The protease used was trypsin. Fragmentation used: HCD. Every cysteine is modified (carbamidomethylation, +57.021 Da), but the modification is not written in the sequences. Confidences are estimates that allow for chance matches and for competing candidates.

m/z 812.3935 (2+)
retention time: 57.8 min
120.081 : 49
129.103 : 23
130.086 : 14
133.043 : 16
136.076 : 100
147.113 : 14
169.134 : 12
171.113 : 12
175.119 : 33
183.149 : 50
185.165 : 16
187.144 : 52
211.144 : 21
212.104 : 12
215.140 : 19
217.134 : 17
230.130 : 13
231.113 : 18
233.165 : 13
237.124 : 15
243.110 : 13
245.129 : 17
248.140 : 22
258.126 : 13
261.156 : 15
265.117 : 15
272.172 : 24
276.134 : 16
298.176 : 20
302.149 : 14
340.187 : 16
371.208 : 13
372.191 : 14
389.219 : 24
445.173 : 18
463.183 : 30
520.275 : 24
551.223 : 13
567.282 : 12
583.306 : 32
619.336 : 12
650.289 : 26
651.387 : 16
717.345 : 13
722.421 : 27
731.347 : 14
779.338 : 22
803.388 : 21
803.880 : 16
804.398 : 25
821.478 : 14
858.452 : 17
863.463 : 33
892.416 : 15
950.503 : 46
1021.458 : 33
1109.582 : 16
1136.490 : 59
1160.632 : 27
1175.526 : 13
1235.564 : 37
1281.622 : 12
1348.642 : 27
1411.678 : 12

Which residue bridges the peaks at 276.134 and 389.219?
Delta = 113.085; match: leucine or isoleucine (L/I) (residue mass 113.084).

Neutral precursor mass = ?
Computed: 1622.772 Da. Method: (m/z − 1.00728) × 2.

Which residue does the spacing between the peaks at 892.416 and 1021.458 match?
The residue matching the gap of 129.042 is glutamate (E), residue mass 129.043.

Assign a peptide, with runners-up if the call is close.
  QFLVDELEVCSER (99%)

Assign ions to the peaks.
ion	m/z
Imm-F	120.081
Imm-C(cam)	133.043
y1	175.119
a2	248.140
b2-H2O	258.126
b2	276.134
b3-H2O	371.208
b3-NH3	372.191
b3	389.219
y4	551.223
y5	650.289
y6	779.338
precursor-H2O++	803.388
precursor-NH3++	803.880
y7	892.416
y8	1021.458
y9	1136.490
y10	1235.564
y11	1348.642

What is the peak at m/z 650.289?
m/z 650.289, ion y5, the last 5 residues (VCSER), charge 1+.